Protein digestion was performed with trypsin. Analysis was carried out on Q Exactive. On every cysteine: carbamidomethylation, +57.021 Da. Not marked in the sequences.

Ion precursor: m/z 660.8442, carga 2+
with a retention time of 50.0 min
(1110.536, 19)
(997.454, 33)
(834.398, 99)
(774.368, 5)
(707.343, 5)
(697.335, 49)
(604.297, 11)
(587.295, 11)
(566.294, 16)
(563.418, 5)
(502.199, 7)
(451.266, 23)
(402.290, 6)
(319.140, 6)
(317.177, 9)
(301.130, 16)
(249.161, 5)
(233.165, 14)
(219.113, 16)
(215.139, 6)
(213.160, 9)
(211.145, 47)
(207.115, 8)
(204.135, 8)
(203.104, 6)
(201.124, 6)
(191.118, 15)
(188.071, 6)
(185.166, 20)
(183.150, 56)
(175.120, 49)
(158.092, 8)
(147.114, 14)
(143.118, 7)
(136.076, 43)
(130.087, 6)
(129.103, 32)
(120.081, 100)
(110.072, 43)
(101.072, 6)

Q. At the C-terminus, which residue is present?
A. R = arginine.

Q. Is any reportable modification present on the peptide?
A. No.

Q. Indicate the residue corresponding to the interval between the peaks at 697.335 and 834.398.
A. That is a gap of 137.063, so it matches histidine (H) (residue mass 137.059).

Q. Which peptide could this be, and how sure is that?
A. LPLYHMDIYR
Reliability: secure, 99%

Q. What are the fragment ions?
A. {"imm H": 110.072, "imm Y": 136.076, "y1-NH3": 158.092, "y1": 175.120, "a2": 183.150, "b2": 211.145, "internal-YH": 301.130, "y3": 451.266, "y4": 566.294, "y9++": 604.297, "y5": 697.335, "y6": 834.398, "y7": 997.454, "y8": 1110.536}